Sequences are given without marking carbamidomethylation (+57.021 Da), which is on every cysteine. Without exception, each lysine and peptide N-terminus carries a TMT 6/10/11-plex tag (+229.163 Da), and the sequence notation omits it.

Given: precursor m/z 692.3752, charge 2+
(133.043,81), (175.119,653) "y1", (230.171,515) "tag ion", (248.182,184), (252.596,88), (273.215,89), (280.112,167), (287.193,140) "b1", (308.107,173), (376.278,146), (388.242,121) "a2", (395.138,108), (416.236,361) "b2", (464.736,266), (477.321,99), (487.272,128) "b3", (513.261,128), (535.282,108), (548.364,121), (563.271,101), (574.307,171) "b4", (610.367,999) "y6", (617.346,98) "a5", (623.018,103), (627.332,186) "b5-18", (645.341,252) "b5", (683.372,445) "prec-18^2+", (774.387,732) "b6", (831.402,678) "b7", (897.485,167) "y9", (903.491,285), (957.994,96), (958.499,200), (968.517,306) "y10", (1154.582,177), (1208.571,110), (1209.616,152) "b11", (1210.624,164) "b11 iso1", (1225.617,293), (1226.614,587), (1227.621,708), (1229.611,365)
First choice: GEASAEGPPLAR
Match probability: 99%
Alternatives: none found
Mods: only the fixed ones
Chemical formula: C56[13C]4H99N16[15N]O20
Error: +0.1 ppm
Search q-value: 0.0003
Taxon: Mus musculus
Neutral mass: 1382.736 Da
Order taken from the database: P8-A11

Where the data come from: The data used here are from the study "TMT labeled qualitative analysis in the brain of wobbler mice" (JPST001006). The biological source of the sample is Mus musculus. Experimental condition: material: brain; tmt mix: wobbler and wild type; fraction: 12. The protease used was trypsin. The instrument in this experiment was Q Exactive.